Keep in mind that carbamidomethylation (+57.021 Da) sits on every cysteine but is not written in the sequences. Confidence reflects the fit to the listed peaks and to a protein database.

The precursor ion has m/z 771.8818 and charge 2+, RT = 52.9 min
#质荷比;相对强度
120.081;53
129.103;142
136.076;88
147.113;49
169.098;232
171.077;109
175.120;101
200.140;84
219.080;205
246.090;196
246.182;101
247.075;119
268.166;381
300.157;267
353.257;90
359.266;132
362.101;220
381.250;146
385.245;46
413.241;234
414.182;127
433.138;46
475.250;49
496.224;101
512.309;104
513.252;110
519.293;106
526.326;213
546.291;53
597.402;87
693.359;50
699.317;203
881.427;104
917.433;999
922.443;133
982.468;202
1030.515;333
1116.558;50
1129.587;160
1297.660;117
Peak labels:
mz,ion
175.120,y(1)+
246.090,b(2)+
268.166,PAV internal
381.250,PAVL internal
414.182,b(4)+
496.224,b(5)-NH3+
513.252,b(5)+
519.293,y(5)+
917.433,y(9)+
1030.515,y(10)+
1129.587,y(11)+
1297.660,y(13)+
Possible sequences:
1. MNPAVLPGEDSGSIR: 90%
Precursor error: -1.1 ppm
Intensity explained: 45%
Protein match: Amino acid adenylation domain (Pden_0838, A1B0A6)
Protein positions: 317-331
Species: Paracoccus denitrificans
Observed mass: 1541.749 Da
Likely co-fragmented peptide: DMDAETGMFAEQAK/2 at m/z 772.32, with y(1)+ 147.113, b(2)+ 247.075, b(3)+ 362.101, b(4)+ 433.138, y(4)+ 475.250, y(5)+ 546.291, y(6)+ 693.359, y(9)+ 982.468

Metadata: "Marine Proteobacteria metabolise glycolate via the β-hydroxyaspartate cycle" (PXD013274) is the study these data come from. Organism: Paracoccus denitrificans PD1222. The sample: strain: PD1222; material: cells; time: mid-exponential phase; extract: SDS lysate, tryptic peptides (SP3). Protease used: trypsin. MS used: Q Exactive.